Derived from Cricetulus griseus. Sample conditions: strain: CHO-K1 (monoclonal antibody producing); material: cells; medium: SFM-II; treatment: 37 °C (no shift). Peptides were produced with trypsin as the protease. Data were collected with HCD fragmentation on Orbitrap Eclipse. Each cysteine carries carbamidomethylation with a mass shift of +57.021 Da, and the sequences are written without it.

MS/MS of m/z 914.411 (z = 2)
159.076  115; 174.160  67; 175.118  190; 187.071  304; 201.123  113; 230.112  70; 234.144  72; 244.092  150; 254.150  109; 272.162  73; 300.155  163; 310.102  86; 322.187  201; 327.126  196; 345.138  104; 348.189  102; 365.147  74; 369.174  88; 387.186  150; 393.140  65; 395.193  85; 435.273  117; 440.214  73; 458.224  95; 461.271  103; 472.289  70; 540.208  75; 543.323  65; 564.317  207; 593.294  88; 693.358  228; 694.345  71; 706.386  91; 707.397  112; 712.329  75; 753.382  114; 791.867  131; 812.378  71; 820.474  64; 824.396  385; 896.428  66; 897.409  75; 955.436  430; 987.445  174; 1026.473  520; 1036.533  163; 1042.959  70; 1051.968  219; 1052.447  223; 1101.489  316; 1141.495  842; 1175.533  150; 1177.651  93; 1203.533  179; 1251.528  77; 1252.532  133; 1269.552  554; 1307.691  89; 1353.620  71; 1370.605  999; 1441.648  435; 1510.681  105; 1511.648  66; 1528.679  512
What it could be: {"GEISATQDAMMEEIFR": "99%"}
Theoretical neutral mass: 1826.8179 Da; Share of listed intensity explained: 67%; Bonds covered: 14 of 15; Measured neutral mass: 1826.807 Da; Order not fixed by the main ion series: G1-E2
Fragment ions:
  159.076 a2
  175.118 y1
  187.071 b2
  201.123 internal IS
  230.112 internal TQ
  244.092 internal QD
  272.162 a3
  300.155 b3
  322.187 y2
  345.138 internal TQD
  369.174 b4-18
  387.186 b4
  435.273 y3
  440.214 b5-18
  458.224 b5
  564.317 y4
  693.358 y5
  712.329 y12-18^2
  812.378 y14-18^2
  824.396 y6
  955.436 y7
  1026.473 y8
  1141.495 y9
  1252.532 y10-17
  1269.552 y10
  1370.605 y11
  1441.648 y12
  1510.681 y13-18
  1511.648 y13-17
  1528.679 y13